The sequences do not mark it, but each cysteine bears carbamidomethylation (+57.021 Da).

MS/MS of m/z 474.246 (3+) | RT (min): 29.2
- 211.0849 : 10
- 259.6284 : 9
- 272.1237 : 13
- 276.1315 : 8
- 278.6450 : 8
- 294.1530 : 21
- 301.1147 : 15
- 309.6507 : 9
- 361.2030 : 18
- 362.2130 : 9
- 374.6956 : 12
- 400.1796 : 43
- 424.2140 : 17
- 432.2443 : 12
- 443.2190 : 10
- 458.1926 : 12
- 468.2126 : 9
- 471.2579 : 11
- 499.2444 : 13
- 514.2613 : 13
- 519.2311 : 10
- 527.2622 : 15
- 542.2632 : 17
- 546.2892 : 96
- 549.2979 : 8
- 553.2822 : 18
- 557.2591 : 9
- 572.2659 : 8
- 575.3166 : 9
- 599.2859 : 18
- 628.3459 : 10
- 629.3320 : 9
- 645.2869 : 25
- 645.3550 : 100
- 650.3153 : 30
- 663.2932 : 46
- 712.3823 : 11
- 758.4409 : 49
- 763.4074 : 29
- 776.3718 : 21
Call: M[Oxidation]KNSWLVNADVK (90%)
Monoisotopic mass: 1419.7180 Da; Explained intensity: 54%; Cleavages seen: 5 of 11; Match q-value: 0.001; From protein: OmpW family outer membrane cation channel (ompW, A0A0H3C811); Location: 169-180
Identified fragments: 361.2030 [y_3]; 432.2443 [y_4]; 546.2892 [y_5]; 645.3550 [y_6]; 758.4409 [y_7]; 663.2932 [b_5]; 776.3718 [b_6]; 628.3459 [y_11-H2O 2+]; 645.2869 [b_5-H2O]; 301.1147 [internal-NAD]; 400.1796 [internal-VNAD]

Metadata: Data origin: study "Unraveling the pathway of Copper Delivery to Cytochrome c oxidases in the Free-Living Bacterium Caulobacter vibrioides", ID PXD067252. Taxon: Caulobacter vibrioides NA1000. Conditions of this sample: strain: NA1000; material: whole cells. Proteins were proteolysed with trypsin. Instrument = timsTOF Pro.